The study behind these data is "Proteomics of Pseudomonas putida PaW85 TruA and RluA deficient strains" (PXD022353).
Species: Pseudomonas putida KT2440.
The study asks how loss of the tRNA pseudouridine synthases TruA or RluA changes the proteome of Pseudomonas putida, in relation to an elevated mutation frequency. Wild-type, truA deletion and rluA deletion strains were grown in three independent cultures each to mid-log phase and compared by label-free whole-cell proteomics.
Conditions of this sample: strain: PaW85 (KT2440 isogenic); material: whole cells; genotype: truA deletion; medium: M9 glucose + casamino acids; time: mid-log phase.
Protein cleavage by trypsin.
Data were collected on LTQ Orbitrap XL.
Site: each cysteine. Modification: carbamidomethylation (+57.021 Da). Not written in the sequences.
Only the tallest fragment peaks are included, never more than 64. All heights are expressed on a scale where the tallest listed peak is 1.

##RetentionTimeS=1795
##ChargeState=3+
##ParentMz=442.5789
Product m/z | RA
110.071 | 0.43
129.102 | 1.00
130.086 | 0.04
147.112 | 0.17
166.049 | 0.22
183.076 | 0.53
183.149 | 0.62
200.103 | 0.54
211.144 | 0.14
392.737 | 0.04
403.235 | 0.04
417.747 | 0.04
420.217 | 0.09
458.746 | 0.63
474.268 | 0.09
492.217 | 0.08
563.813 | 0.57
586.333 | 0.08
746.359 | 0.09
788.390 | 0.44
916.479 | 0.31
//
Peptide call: AQPIKGDAAAGQAK (probable)
Modifications: none | Molecular formula: C56H96N18O19 | Precursor mass error: +3.7 ppm | Bond coverage: 6 of 13 | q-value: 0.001 | Protein match: Cytochrome c4 (cc, Q88RK3) | Protein positions: 21-34 | Neutral mass: 1324.715 Da
Peak annotations:
- y1-H2O, 129.10
- y1-NH3, 130.09
- y1, 147.11
- b2-NH3, 183.08
- internal-PI-CO, 183.15
- b2, 200.10
- internal-PI, 211.14
- y4, 403.24
- y10 2+, 458.75
- y5, 474.27
- y12 2+, 563.81
- y9, 788.39
- y10, 916.48